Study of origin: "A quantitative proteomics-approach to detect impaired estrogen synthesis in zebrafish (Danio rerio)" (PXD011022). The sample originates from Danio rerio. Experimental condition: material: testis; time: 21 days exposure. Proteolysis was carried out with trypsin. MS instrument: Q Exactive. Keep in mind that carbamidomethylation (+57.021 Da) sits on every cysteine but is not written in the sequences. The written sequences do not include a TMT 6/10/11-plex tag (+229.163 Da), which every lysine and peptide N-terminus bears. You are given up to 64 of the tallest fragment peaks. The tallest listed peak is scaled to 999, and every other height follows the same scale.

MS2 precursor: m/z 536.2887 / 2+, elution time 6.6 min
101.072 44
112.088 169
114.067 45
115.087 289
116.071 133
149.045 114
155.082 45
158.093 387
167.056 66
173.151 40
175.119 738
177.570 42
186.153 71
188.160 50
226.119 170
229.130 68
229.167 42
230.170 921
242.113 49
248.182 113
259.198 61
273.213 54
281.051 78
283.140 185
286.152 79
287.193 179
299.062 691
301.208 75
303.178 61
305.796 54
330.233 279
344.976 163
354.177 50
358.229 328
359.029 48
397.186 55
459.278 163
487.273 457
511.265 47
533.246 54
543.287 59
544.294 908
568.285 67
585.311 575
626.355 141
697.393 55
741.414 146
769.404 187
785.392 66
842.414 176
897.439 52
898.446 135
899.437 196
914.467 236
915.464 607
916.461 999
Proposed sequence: GAEGPQGAR
Match probability: 0.99
Lower-ranked matches: -
Modifications: only the fixed ones | Matched intensity: 56% | Bond coverage: 6 of 8 | Order not fixed by the main ion series: P5-Q6, G7-A8
Annotated peaks: 101.072 imm. Q; 112.088 imm. R-NH3; 155.082 int(GP); 158.093 y1-NH3; 175.119 y1; 226.119 int(PQ); 229.130 y2-NH3; 230.170 whole tag; 259.198 a1; 283.140 int(GPQ); 286.152 y3-NH3; 287.193 b1; 303.178 y3; 330.233 a2; 354.177 int(PQGA); 358.229 b2; 459.278 a3; 487.273 b3; 511.265 y5-NH3; 544.294 b4; 568.285 y6-NH3; 585.311 y6; 741.414 a6; 769.404 b6; 785.392 y8